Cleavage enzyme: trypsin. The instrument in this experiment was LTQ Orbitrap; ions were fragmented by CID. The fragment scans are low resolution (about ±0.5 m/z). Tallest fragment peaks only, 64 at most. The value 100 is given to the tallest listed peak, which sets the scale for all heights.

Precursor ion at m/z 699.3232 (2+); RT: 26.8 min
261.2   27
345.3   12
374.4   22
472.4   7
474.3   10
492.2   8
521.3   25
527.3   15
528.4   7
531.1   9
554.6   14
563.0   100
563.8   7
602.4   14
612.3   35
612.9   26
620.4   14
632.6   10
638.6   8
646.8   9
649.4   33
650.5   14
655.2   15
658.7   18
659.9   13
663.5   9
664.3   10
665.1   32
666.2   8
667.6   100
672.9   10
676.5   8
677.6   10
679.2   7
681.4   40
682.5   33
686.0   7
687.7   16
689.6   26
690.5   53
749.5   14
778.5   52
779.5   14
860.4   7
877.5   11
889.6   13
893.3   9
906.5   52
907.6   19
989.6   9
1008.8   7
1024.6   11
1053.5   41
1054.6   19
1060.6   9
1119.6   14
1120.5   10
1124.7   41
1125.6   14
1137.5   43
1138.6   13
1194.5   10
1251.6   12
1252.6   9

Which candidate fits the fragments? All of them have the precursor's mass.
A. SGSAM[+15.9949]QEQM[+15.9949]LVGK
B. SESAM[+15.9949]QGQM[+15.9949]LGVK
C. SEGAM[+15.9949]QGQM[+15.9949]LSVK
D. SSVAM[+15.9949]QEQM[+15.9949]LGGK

(D)

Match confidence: 0.99
Peak identities:
y3+ 261.2
b4+ 345.3
b5-H2O+ 474.3
b5+ 492.2
y5+ 521.3
y9++ 527.3
y10++ 563.0
b6-H2O+ 602.4
y11++ 612.3
b6+ 620.4
y6+ 649.4
y6+ 13C 650.5
parent-H2O++ 690.5
b7+ 749.5
y7+ 778.5
y7+ 13C 779.5
b8-NH3+ 860.4
b8+ 877.5
y8+ 906.5
y8+ 13C 907.6
y9+ 1053.5
y9+ 13C 1054.6
b10-H2O+ 1119.6
y10+ 1124.7
y10+ 13C 1125.6
b10+ 1137.5
b10+ 13C 1138.6
b11+ 1194.5
b12+ 1251.6
b12+ 13C 1252.6